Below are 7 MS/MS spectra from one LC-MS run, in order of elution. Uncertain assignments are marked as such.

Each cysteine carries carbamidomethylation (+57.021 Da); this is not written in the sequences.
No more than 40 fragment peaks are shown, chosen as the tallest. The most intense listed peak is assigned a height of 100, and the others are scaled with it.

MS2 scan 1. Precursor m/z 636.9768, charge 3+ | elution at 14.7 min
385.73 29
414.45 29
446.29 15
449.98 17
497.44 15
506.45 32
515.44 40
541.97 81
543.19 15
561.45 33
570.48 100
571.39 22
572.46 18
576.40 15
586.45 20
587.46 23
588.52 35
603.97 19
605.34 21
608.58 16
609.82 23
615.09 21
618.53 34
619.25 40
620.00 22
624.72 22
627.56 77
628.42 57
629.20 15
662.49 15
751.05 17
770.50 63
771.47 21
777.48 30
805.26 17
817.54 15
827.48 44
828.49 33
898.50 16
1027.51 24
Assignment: unidentified

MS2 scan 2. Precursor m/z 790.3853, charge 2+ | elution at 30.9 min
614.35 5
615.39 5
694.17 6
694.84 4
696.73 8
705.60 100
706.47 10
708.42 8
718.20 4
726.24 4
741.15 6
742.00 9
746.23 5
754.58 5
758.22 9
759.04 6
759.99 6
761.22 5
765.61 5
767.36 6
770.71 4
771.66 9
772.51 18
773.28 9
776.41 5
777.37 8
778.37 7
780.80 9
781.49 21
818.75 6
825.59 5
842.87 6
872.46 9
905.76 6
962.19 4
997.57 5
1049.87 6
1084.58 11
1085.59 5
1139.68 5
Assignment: VAPEVSSDSPGLHPTS
Match confidence: good
Calculated mass: 1578.7526 Da | Cleavages seen: 5 of 15 | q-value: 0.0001 | Source protein: Mitochondrial tRNA-specific 2-thiouridylase 1 (Trmu, B1WC37) | Organism: Rattus norvegicus
Interpreted peaks: y_7 708.42 | y_10 997.57 | y_11 1084.58 | y_14 2+ 705.60 | b_9 872.46 | b_12 1139.68 | y_8-H2O 777.37 | b_8-H2O 767.36 | parent-H2O 2+ 781.49 | y_11 iso1 1085.59

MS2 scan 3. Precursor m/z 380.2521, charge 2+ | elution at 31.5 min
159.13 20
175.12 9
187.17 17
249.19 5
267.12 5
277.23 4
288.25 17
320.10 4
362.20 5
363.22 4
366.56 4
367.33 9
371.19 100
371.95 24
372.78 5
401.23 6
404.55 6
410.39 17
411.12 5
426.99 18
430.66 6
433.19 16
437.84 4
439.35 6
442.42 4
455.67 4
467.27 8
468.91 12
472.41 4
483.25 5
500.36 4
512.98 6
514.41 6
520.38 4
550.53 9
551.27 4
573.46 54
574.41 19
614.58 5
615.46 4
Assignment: SVTLLVK
Match confidence: tentative
Interpreted peaks: y_4 472.41 | y_5 573.46 | b_2 187.17 | b_3 288.25 | b_4 401.23 | b_5 514.41 | a_2 159.13 | parent-H2O 2+ 371.19 | y_5 iso1 574.41

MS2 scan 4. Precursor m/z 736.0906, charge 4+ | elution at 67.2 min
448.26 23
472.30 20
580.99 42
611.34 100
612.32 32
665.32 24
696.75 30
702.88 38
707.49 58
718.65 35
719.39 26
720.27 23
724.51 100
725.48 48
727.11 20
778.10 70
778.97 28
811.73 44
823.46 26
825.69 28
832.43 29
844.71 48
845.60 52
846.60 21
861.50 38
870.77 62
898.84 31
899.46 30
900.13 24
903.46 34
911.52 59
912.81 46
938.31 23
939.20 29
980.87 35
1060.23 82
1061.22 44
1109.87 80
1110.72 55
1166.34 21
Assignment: KGWTWHSPSCYWLGEDQVIYSDAR
Match confidence: good
Calculated mass: 2940.3290 Da | Cleavages seen: 7 of 23 | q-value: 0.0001 | Source protein: C-type mannose receptor 2 (Mrc2, Q4TU93) | Organism: Rattus norvegicus
Interpreted peaks: y_4 448.26 | y_5 611.34 | y_6 724.51 | y_7 823.46 | y_15 2+ 938.31 | b_13 2+ 845.60 | b_17 2+ 1060.23 | b_18 2+ 1109.87 | b_19 2+ 1166.34 | b_19 3+ 778.10 | b_20 3+ 832.43 | b_21 3+ 861.50 | y_5 iso1 612.32 | y_6 iso1 725.48

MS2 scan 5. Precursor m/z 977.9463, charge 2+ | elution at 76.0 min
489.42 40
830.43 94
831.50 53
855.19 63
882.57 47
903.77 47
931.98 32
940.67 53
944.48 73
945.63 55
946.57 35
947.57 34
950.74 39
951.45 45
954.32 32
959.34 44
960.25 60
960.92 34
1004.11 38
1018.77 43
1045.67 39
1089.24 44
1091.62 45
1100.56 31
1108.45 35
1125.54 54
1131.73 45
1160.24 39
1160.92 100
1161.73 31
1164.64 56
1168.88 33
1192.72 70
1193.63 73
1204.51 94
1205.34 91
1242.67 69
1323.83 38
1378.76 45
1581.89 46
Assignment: WTSSDWTFNPQELESK
Match confidence: good
Calculated mass: 1953.8745 Da | Cleavages seen: 5 of 15 | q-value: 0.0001 | Source protein: Kynurenine--oxoglutarate transaminase 3 (Kyat3, Q58FK9) | Organism: Rattus norvegicus
Interpreted peaks: y_7 830.43 | y_8 944.48 | y_9 1091.62 | y_10 1192.72 | y_11 1378.76 | b_9 1125.54 | y_7 iso1 831.50 | y_8 iso1 945.63

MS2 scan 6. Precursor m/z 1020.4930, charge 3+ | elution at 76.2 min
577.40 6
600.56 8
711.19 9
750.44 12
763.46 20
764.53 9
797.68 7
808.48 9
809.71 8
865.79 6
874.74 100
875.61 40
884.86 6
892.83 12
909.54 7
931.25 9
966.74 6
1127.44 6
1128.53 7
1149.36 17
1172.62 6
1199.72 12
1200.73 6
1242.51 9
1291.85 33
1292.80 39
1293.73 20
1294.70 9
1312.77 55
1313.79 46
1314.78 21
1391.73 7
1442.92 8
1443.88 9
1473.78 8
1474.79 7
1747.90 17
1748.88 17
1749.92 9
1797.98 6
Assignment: ALNDLKDQTEAIPCVVGDEEVWTSDVR
Match confidence: good
Calculated mass: 3058.4553 Da | Cleavages seen: 7 of 26 | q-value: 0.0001
Interpreted peaks: y_5 577.40 | y_6 763.46 | y_12 1391.73 | y_15 1747.90 | y_15 2+ 874.74 | y_16 2+ 931.25 | y_17 2+ 966.74 | b_10 1128.53 | b_11 1199.72 | b_11 2+ 600.56 | b_12 1312.77 | b_16 2+ 884.86 | b_21 2+ 1149.36 | b_22 2+ 1242.51 | y_13-NH3 1473.78 | b_23 2+ or y_11 1292.80 | y_6 iso1 764.53 | b_11 iso1 1200.73 | b_12 iso1 1313.79 | y_13-NH3 iso1 1474.79 | y_15 iso1 1748.88

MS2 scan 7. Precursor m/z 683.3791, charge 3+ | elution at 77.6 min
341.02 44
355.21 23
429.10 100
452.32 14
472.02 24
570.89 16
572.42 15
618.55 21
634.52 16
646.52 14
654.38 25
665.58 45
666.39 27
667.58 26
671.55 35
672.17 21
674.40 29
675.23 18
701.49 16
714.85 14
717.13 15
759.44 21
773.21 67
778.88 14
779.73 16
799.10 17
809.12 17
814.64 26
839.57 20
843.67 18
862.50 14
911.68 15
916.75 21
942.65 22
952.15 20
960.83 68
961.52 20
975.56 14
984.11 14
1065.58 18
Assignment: KNQYQEALMQLEAILKK
Match confidence: firm
Calculated mass: 2047.1136 Da | Cleavages seen: 8 of 16 | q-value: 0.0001 | Source protein: Cytochrome P450 20A1 (Cyp20a1, Q6P7D4) | Organism: Rattus norvegicus
Interpreted peaks: y_5 572.42 | y_6 701.49 | y_7 814.64 | y_8 942.65 | y_8 2+ 472.02 | y_14 2+ 839.57 | y_16 2+ 960.83 | b_7 862.50 | b_8 975.56 | b_11 2+ 674.40 | b_6-H2O 773.21 | b_11-H2O 2+ 665.58

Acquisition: Sample species: Rattus norvegicus. Conditions of this sample: material: neonatal rat cardiomyocytes, membrane protein fraction. The digesting enzyme was trypsin. Instrument used: Orbitrap Fusion Lumos. Low-resolution MS/MS; allow 0.5 m/z on fragment masses.